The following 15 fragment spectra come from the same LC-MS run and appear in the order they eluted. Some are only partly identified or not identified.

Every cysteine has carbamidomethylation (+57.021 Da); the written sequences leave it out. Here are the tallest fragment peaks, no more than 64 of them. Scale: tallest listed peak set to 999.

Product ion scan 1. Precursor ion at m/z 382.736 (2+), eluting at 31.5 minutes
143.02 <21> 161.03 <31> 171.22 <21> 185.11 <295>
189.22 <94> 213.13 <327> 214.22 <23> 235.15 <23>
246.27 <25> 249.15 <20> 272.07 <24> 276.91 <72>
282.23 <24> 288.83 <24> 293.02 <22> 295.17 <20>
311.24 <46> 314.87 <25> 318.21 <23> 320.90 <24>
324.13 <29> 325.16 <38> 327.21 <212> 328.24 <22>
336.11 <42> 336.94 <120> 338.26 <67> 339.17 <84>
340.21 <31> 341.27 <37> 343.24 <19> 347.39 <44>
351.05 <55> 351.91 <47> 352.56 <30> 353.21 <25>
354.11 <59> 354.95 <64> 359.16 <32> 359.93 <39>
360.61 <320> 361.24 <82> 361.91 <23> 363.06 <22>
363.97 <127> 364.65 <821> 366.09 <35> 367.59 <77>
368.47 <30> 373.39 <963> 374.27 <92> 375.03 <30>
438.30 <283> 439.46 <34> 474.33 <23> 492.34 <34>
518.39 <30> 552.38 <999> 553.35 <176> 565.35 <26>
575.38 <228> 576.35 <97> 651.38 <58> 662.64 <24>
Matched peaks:
y3+	341.27
y4+	438.30
y5+	552.38
y6+	651.38
b2+	213.13
b3+	327.21
a2+	185.11
p-H2O++	373.39
y4+ M+1	439.46
y5+ M+1	553.35
Putative peptide: LVNPPPK [90%]
Formula: C36H61N9O9; Cleavages seen: 4 of 6; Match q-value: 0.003; Specificity: one end was not made by the enzyme

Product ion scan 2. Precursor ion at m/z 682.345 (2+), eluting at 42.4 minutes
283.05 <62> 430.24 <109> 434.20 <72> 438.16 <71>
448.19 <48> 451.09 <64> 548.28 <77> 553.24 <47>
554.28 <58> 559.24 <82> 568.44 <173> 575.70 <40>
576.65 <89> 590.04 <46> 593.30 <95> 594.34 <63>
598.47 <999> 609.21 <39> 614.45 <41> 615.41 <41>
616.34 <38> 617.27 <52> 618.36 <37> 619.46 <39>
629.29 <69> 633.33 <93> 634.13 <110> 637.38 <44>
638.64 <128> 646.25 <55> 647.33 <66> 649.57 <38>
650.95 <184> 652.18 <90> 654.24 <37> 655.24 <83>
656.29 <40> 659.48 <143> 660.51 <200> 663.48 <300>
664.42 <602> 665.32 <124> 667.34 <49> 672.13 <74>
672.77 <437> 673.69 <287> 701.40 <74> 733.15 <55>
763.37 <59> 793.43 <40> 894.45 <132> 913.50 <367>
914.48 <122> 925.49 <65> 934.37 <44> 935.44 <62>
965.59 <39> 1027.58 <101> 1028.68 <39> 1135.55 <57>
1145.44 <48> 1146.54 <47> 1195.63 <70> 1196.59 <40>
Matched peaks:
y6+	614.45
y7+	701.40
y9+	913.50
y10+	1027.58
y12+	1195.63
y12++	598.47
y13++	634.13
b6+	548.28
b7+	663.48
b5-NH3+	434.20
b7-NH3+	646.25
y9+ M+1	914.48
y10+ M+1	1028.68
y12+ M+1	1196.59
Putative peptide: PAPANPDSPALGEK [99%]
Formula: C59H94N16O21; Cleavages seen: 7 of 13; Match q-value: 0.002

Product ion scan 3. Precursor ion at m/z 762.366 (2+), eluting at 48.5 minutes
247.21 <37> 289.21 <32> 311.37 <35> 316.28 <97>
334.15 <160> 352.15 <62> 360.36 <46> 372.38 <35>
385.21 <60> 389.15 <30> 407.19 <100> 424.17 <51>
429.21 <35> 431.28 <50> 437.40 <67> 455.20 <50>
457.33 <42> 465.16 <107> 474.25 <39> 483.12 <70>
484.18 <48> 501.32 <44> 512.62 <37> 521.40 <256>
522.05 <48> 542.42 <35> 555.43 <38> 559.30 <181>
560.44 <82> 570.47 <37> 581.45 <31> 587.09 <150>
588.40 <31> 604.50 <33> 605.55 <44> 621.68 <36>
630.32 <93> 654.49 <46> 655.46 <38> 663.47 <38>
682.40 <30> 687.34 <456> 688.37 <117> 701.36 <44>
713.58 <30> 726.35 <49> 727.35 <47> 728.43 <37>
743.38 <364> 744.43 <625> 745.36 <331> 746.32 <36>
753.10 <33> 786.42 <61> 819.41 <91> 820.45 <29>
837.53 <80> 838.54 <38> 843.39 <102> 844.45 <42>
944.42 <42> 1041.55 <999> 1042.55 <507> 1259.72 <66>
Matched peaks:
y2+	289.21
y4+	431.28
y5+	559.30
y6+	630.32
y7+	687.34
y8+	786.42
y9+	843.39
y10+	944.42
y11+	1041.55
y11++	521.40
y12++	587.09
y13+	1259.72
b3+	352.15
b4+	483.12
b2-H2O+	247.21
b3-H2O+	334.15
b4-H2O+	465.16
b8-H2O+	819.41
a4+	455.20
y5+ M+1	560.44
y7+ M+1	688.37
b8-H2O+ M+1	820.45
y9+ M+1	844.45
y11+ M+1	1042.55
Putative peptide: YTSMPTGVGAQAANR [99%]
Formula: C63H102N20O22S; Cleavages seen: 11 of 14; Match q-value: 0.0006; Specificity: one end was not made by the enzyme

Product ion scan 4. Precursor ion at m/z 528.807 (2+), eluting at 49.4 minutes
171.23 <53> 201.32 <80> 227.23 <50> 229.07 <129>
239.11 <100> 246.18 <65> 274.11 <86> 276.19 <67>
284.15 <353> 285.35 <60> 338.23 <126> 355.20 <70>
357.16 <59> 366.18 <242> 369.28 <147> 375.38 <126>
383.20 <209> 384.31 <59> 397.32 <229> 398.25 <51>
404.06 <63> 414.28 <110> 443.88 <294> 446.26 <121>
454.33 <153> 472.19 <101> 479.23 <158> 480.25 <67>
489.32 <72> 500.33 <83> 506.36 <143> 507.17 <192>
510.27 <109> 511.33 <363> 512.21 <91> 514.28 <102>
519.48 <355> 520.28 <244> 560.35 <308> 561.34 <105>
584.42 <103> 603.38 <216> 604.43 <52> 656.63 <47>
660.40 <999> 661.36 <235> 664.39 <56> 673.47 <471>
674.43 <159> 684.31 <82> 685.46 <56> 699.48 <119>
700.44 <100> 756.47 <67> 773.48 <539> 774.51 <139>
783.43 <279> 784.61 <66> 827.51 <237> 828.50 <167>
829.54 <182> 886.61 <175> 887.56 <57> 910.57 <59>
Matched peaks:
y2+	246.18
y6+	603.38
y7+	660.40
y8+	773.48
y9+	886.61
y9++	443.88
b2+	171.23
b3+	284.15
b4+	397.32
b5+	454.33
b6+	511.33
b10+	910.57
y8-NH3+	756.47
a4+	369.28
p-H2O++	519.48
b4+ M+1	398.25
b6+ M+1	512.21
y6+ M+1	604.43
y7+ M+1	661.36
y8+ M+1	774.51
y9+ M+1	887.56
Putative peptide: VAIIGGENGVK [99%]
Formula: C46H81N13O15; Cleavages seen: 7 of 10; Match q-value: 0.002; Specificity: one end was not made by the enzyme

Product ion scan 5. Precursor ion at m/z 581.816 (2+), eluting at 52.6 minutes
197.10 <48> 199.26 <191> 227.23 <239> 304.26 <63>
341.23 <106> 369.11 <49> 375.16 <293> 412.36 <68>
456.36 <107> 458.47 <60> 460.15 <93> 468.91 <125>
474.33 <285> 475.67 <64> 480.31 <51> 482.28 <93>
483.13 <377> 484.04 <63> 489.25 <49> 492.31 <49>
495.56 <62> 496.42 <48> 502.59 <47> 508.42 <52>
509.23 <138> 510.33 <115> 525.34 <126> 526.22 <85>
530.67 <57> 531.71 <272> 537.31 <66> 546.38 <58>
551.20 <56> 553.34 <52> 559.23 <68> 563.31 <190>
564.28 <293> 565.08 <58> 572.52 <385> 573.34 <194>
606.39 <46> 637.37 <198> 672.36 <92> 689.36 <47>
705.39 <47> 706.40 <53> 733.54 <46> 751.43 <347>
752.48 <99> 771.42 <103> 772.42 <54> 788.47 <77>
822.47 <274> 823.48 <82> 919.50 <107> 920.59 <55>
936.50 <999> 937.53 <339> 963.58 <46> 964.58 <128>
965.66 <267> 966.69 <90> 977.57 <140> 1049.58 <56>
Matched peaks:
y2+	304.26
y3+	375.16
y4+	474.33
y5+	637.37
y6+	751.43
y7+	822.47
y8+	936.50
y8++	468.91
y9+	1049.58
y9++	525.34
b2+	227.23
b3+	341.23
b4+	412.36
b6+	689.36
b7+	788.47
y4-H2O+	456.36
y6-H2O+	733.54
y8-NH3+	919.50
b5-H2O+	508.42
b5-NH3+	509.23
b6-NH3+	672.36
b7-NH3+	771.42
a2+	199.26
p-H2O++	572.52
y6+ M+1	752.48
b7-NH3+ M+1	772.42
y7+ M+1	823.48
y8-NH3+ M+1	920.59
y8+ M+1	937.53
Putative peptide: ILNANYVAER [99%]
Formula: C51H83N15O16; Cleavages seen: 8 of 9; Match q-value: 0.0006; Specificity: one end was not made by the enzyme

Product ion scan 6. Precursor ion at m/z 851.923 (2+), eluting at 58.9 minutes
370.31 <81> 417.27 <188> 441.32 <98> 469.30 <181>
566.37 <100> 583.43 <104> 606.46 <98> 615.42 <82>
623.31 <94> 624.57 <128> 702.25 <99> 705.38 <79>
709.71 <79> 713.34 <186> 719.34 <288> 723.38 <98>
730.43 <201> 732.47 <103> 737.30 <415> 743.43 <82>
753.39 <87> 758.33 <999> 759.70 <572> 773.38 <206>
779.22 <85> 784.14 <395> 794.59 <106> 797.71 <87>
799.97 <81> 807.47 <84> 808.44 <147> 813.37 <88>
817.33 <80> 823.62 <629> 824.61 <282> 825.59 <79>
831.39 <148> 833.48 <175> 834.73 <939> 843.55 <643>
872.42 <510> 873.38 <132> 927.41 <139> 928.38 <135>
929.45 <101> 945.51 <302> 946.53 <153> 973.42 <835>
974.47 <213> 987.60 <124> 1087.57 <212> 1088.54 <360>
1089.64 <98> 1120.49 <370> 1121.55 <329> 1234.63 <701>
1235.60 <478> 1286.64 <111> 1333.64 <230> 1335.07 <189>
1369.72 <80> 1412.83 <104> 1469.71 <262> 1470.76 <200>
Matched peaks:
y4+	417.27
y7+	758.33
y8+	872.42
y9+	973.42
y10+	1120.49
y11+	1234.63
y12+	1333.64
y15++	759.70
b5+	370.31
b6+	469.30
b7+	583.43
b8+	730.43
b9+	831.39
b10+	945.51
b13+	1286.64
b7-NH3+	566.37
b8-NH3+	713.34
b9-H2O+	813.37
b10-H2O+	927.41
a6+	441.32
y8+ M+1	873.38
b10+ M+1	946.53
y9+ M+1	974.47
y10+ M+1	1121.55
y11+ M+1	1235.60
Putative peptide: LAGGAVNFTNPEDAQAK [99%]
Formula: C73H115N21O26; Cleavages seen: 8 of 16; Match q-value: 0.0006; Specificity: one end was not made by the enzyme

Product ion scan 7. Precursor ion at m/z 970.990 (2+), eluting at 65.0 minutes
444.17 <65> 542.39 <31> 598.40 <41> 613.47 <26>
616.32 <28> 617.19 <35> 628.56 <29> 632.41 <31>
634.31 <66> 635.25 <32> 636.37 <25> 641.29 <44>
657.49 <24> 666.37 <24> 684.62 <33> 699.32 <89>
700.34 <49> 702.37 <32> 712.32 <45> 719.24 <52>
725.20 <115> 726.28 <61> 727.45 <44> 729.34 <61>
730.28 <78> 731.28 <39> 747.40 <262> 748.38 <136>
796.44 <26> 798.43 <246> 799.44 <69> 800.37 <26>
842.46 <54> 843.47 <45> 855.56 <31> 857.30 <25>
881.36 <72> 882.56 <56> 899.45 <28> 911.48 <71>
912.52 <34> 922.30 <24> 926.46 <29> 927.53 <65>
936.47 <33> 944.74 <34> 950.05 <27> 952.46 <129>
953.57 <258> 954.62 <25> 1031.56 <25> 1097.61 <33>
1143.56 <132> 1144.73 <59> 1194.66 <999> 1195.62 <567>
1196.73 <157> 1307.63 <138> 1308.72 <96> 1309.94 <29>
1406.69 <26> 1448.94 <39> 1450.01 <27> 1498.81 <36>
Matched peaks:
y4+	444.17
y7+	798.43
y8+	911.48
y10+	1097.61
y11+	1194.66
y12+	1307.63
y13+	1406.69
y15++	796.44
b6+	634.31
b7+	747.40
b11+	1143.56
b6-H2O+	616.32
b6-NH3+	617.19
b7-H2O+	729.34
b7-NH3+	730.28
b6+ M+1	635.25
b7-NH3+ M+1	731.28
b7+ M+1	748.38
y7+ M+1	799.44
y8+ M+1	912.52
b11+ M+1	1144.73
y11+ M+1	1195.62
y12+ M+1	1308.72
Putative peptide: YADGQVIPGELPQEPATR [90%]
Formula: C85H133N23O29; Cleavages seen: 8 of 17; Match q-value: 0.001; Specificity: one end was not made by the enzyme

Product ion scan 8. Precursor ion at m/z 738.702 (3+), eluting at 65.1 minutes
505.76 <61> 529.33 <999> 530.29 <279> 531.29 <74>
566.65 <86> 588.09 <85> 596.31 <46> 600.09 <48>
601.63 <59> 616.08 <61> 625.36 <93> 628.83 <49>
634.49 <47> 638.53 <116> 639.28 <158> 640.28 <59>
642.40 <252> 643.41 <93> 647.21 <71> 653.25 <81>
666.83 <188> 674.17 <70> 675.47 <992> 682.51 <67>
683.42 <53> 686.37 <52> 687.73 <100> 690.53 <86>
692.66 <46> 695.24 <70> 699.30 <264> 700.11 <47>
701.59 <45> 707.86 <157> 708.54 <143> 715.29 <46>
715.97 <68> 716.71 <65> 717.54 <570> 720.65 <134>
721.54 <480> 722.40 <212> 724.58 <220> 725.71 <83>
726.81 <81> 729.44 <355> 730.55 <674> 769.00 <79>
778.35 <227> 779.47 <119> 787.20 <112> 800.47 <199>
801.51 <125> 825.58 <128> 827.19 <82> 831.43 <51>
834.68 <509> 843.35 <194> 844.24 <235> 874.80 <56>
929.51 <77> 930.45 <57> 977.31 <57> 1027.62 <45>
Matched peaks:
y5+	529.33
y6+	642.40
y7+	729.44
y8+	800.47
y9+	929.51
b8+	831.43
b10+	1027.62
b14++	707.86
b16++	787.20
b17++	843.35
y6-NH3+	625.36
y5+ M+1	530.29
y8+ M+1	801.51
y9+ M+1	930.45
Putative peptide: FAGHPYGTPVNGSEASLPGLSR [90%]
Formula: C98H148N28O31; Cleavages seen: 7 of 21; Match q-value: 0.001; Specificity: one end was not made by the enzyme

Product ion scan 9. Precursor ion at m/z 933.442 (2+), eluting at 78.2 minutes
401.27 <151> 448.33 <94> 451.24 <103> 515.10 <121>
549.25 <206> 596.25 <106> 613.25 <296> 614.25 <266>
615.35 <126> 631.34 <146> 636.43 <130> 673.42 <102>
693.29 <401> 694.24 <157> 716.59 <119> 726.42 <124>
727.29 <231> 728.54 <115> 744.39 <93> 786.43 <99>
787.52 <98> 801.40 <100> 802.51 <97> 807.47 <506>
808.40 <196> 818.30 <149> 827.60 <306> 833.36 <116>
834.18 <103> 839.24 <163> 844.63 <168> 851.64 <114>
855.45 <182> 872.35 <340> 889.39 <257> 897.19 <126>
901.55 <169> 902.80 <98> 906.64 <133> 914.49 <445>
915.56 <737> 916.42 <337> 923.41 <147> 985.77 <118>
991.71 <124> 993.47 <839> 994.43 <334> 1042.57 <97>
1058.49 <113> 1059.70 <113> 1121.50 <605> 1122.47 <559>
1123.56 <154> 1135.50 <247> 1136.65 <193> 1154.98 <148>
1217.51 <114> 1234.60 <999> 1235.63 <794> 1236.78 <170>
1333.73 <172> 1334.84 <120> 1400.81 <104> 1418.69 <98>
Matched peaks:
y3+	448.33
y4+	549.25
y5+	636.43
y6+	693.29
y7+	807.47
y8+	993.47
y9+	1121.50
y10+	1234.60
y11+	1333.73
b7+	631.34
b8+	744.39
b9+	872.35
b10+	1058.49
b6-NH3+	515.10
b7-H2O+	613.25
b8-H2O+	726.42
b8-NH3+	727.29
b9-NH3+	855.45
y6+ M+1	694.24
y7+ M+1	808.40
y8+ M+1	994.43
y10+ M+1	1235.63
y11+ M+1	1334.84
Putative peptide: MGGANTVLQWNGSTWSR at M+1 [95%]; else MGGANTVLQWN[+0.9840]GSTWSR [5%]
Deamidation and a 13C precursor both add about 1 Da.
Formula: C80H121N25O25S; Cleavages seen: 9 of 16; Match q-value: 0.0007

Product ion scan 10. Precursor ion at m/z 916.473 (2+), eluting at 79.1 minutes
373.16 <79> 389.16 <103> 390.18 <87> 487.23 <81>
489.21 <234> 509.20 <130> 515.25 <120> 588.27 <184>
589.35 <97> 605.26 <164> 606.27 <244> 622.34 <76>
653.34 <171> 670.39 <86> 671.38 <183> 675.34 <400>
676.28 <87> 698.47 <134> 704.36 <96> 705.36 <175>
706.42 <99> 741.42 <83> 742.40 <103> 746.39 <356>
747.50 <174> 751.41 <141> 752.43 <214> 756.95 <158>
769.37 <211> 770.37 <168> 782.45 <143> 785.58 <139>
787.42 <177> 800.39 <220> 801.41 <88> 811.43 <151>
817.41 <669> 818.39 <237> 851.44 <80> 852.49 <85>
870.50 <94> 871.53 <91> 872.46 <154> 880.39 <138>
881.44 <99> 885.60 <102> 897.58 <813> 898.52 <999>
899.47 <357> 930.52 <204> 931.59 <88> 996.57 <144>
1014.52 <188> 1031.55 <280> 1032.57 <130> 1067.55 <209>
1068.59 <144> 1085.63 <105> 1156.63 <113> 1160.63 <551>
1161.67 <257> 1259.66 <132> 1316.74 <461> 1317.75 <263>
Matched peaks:
y4+	489.21
y5+	588.27
y6+	675.34
y7+	746.39
y8+	817.41
y9+	930.52
y10+	1031.55
y11+	1160.63
y12+	1259.66
y13+	1316.74
y15++	756.95
y16++	785.58
b6+	515.25
b8+	671.38
b9+	800.39
b11+	1014.52
b12+	1085.63
b13+	1156.63
b8-H2O+	653.34
b9-H2O+	782.45
b11-H2O+	996.57
b12-H2O+	1067.55
a6+	487.23
y6+ M+1	676.28
y7+ M+1	747.50
b9+ M+1	801.41
y8+ M+1	818.39
y9+ M+1	931.59
y10+ M+1	1032.57
b12-H2O+ M+1	1068.59
y11+ M+1	1161.67
y13+ M+1	1317.75
Putative peptide: FGGGPVGVETIAASVGEQR at M+1 [99%]
Formula: C79H127N23O27; Cleavages seen: 12 of 18; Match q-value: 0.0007

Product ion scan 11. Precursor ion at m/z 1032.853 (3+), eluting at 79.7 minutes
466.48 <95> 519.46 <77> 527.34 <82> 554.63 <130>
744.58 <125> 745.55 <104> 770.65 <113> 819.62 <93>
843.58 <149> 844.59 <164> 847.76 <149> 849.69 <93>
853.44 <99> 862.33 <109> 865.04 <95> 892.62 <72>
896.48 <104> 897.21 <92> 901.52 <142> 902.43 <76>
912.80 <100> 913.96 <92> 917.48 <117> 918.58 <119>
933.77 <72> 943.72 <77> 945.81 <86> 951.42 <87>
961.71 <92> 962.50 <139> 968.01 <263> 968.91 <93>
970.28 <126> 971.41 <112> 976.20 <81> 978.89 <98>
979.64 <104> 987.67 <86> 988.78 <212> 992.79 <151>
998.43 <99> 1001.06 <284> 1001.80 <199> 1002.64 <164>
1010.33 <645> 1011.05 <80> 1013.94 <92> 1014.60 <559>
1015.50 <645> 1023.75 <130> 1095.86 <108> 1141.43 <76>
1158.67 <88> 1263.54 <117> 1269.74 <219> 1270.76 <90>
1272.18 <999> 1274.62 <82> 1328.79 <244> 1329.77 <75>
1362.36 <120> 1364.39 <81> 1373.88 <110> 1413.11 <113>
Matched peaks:
y8+	992.79
y11+	1269.74
y24++	1272.18
y25++	1328.79
y26++	1364.39
y27+++	933.77
b6+	554.63
b15+	1373.88
b11-H2O+	945.81
y11+ M+1	1270.76
Putative peptide: LGQAAIPLAAGHSGEPDIQ[+0.9840]GGYVDYELTPR [70%]

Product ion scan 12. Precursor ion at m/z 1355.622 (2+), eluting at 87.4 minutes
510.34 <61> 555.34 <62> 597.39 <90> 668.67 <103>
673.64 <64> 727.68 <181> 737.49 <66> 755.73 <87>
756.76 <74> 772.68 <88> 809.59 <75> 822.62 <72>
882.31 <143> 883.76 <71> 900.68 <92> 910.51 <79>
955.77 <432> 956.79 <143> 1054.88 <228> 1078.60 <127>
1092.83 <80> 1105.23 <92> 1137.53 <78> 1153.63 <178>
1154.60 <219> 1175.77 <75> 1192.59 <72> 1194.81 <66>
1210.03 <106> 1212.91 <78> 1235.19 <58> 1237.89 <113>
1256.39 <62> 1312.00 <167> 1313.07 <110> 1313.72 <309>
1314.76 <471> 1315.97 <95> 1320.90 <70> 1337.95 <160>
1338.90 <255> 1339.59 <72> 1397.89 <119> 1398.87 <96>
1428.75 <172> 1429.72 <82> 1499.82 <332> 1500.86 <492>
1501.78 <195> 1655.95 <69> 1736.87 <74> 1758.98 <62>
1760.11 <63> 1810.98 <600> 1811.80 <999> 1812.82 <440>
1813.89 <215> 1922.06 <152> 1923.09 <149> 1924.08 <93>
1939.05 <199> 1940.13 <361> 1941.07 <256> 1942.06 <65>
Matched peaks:
y6+	668.67
y10+	1153.63
y11+	1313.72
y12+	1428.75
y13+	1499.82
y16+	1810.98
y17+	1939.05
b6+	673.64
b7+	772.68
b8+	900.68
b13+	1397.89
y17-NH3+	1922.06
b8-NH3+	883.76
b11-NH3+	1194.81
b13+ M+1	1398.87
y12+ M+1	1429.72
y17-NH3+ M+1	1923.09
Putative peptide: WNTTLGVQPTIADCPNCNFFAGAR [90%]
Formula: C118H176N34O36S2; Cleavages seen: 8 of 23; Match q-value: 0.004; Specificity: one end was not made by the enzyme

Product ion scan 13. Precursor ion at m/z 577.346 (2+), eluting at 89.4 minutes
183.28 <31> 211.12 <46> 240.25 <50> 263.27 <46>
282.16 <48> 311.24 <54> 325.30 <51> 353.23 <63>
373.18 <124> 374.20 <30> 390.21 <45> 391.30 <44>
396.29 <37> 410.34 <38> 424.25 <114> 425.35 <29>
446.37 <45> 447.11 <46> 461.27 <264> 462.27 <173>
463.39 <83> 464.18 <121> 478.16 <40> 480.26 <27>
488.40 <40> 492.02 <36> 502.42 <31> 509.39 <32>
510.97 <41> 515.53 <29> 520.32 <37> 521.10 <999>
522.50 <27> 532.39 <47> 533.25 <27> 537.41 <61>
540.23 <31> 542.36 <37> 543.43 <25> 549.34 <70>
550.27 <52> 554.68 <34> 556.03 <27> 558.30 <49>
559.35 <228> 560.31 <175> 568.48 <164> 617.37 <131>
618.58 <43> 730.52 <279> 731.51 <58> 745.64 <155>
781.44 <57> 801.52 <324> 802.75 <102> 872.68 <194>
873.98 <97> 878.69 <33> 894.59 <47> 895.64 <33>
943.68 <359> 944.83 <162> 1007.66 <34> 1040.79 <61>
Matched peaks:
y3+	373.18
y4+	488.40
y5+	617.37
y6+	730.52
y7+	801.52
y8+	872.68
y9+	943.68
y10+	1040.79
y10++	521.10
b2+	211.12
b3+	282.16
b4+	353.23
b5+	424.25
b6+	537.41
b8+	781.44
b9+	894.59
b10+	1007.66
a2+	183.28
a4+	325.30
a5+	396.29
a6+	509.39
p-H2O++	568.48
y3+ M+1	374.20
b5+ M+1	425.35
y6+ M+1	731.51
b9+ M+1	895.64
y9+ M+1	944.83
Putative peptide: LPAAALEDLLK [99%]
Formula: C53H92N12O16; Cleavages seen: 10 of 10; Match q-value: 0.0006; Specificity: one end was not made by the enzyme

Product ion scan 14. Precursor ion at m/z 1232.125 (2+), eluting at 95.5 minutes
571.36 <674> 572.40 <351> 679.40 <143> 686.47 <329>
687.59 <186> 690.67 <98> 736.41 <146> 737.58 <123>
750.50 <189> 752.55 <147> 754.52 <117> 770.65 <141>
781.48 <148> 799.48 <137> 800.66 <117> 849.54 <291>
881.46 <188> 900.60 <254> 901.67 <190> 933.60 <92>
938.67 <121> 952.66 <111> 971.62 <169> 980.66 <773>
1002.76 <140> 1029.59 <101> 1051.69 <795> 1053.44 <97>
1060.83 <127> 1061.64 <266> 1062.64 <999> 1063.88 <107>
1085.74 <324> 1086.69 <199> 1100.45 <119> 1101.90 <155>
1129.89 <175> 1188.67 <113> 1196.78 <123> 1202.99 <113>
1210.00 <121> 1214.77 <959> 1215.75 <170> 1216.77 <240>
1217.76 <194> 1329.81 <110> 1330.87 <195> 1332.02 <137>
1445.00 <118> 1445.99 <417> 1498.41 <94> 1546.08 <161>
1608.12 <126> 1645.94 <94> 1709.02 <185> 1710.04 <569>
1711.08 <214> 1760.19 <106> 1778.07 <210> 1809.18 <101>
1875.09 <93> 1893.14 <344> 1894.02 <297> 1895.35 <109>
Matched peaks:
y5+	571.36
y6+	686.47
y7+	799.48
y8+	900.60
y9+	971.62
y12+	1330.87
y13+	1445.99
y15+	1710.04
y16+	1809.18
y22++	1196.78
b8+	754.52
b17+	1778.07
b18+	1893.14
b8-H2O+	736.41
b18-H2O+	1875.09
y6+ M+1	687.59
y12+ M+1	1332.02
y15+ M+1	1711.08
b18+ M+1	1894.02
Putative peptide: AGTLPSQVTYDLMN[+0.9840]ATLDPTVVR [90%]
Formula: C107H175N27O37S; Cleavages seen: 10 of 22

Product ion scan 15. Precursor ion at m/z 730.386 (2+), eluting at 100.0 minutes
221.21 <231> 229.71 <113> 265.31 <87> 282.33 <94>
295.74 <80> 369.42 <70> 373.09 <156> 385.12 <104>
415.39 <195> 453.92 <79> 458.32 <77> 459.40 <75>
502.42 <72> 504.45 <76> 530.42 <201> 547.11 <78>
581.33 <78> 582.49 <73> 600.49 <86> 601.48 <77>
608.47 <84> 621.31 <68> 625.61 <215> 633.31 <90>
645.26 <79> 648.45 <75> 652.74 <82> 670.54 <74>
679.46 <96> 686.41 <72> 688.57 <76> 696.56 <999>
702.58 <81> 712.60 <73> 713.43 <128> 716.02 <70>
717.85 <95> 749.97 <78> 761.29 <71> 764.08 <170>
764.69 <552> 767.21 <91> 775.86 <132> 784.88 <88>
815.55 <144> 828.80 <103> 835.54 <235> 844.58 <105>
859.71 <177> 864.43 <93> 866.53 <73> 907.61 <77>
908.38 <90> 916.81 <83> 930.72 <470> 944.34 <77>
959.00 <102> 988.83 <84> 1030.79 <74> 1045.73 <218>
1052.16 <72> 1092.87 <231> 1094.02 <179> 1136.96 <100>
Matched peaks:
y3+	415.39
y5+	625.61
y6+	696.56
y7+	859.71
y8+	930.72
b5+	530.42
b6+	601.48
b7+	764.69
b8+	835.54
b10+	1045.73
y5-NH3+	608.47
a5+	502.42
Putative peptide: MDLAVAYAPLPWL [75%]

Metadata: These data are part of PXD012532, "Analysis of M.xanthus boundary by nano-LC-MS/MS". Species of origin: Myxococcus xanthus DK 1622. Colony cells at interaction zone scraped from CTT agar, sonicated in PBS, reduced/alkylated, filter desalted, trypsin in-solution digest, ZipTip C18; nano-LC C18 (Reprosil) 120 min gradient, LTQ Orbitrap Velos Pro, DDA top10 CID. Conditions of this sample: strain: DK1622; material: colony cells from interaction zone; medium: CTT agar (1.5%); pairing: wild type with wild type (non-boundary); genotype: wild type. For digestion, trypsin was used. How were the spectra acquired? On LTQ Orbitrap Velos, using CID. Fragment masses are of low resolution, good to about 0.5 m/z.